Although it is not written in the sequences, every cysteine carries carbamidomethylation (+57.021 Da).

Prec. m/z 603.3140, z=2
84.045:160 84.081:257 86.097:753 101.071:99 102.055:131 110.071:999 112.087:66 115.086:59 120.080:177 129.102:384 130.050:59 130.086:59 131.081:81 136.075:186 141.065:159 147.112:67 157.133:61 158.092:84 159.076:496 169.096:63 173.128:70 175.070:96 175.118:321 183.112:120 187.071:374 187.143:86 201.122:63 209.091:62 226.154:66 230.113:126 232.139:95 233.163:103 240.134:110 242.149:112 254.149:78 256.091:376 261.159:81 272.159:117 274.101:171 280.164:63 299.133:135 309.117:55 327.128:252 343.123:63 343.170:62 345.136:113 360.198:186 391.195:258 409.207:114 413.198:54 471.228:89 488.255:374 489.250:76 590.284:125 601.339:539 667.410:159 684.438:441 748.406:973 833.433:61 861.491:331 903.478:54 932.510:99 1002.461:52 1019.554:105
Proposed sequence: GESALFIQQGR, very strong
Backbone bonds with an ion: 9 of 10
From protein: Metallo-beta-lactamase domain-containing protein (NITMOv2_1319, A0A0K2GAX6)
Protein positions: 120-130
Species: Nitrospira moscoviensis
Precursor neutral mass: 1204.613 Da
Termini: one end was not made by the enzyme
Order not fixed by the main ion series: G1-E2
Fragment matches:
ion	m/z
y1 +R	175.118
y2 +G	232.139
y3 +Q	360.198
y4 +Q	488.255
y5 +I	601.339
y6 +F	748.406
y7 +L	861.491
y9 +SA	1019.554
b2 +GE	187.071
b3 +S	274.101
b4 +A	345.136
y1-NH3	158.092
y3-NH3	343.170
y4-NH3	471.228
b3-H2O	256.091
b4-H2O	327.128
a2	159.076
internal LF-CO	233.163
internal IQ	242.149
internal SAL-H2O	254.149
internal LF	261.159
internal SAL	272.159
Imm-E-H2O	84.045
Imm-L/I	86.097
Imm-Q	101.071
Imm-E	102.055
Imm-R-NH3	112.087
Imm-F	120.080

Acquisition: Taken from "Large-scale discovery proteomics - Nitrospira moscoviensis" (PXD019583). The material is from Nitrospira moscoviensis. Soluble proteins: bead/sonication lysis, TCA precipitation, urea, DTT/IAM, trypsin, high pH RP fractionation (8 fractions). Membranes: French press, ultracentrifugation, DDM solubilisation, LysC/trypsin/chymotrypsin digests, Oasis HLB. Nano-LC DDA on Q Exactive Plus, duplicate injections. Cleaved with trypsin.